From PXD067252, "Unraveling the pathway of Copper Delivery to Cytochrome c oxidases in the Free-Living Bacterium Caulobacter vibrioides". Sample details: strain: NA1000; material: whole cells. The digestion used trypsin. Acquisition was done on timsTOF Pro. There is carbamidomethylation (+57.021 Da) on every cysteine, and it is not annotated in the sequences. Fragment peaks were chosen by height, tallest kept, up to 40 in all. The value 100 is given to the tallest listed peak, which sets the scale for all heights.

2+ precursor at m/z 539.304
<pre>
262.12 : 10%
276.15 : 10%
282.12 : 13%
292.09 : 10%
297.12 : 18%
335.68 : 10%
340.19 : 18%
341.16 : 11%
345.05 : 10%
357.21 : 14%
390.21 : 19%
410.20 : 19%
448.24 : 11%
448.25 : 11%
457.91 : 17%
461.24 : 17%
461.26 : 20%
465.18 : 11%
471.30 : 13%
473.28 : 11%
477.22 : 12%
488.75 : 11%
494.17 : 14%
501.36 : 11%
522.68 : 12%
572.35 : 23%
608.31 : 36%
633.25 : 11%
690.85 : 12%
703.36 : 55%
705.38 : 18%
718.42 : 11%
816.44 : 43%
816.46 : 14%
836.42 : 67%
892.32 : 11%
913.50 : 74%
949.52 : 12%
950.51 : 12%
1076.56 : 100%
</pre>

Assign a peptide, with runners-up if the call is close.
  KIDLFAASGR: high

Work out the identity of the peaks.
340.19,b3-NH3
357.21,b3
390.21,y4
410.20,y8-NH3^2+
461.24,y5
608.31,y6
836.42,y8
949.52,y9
950.51,y9 iso1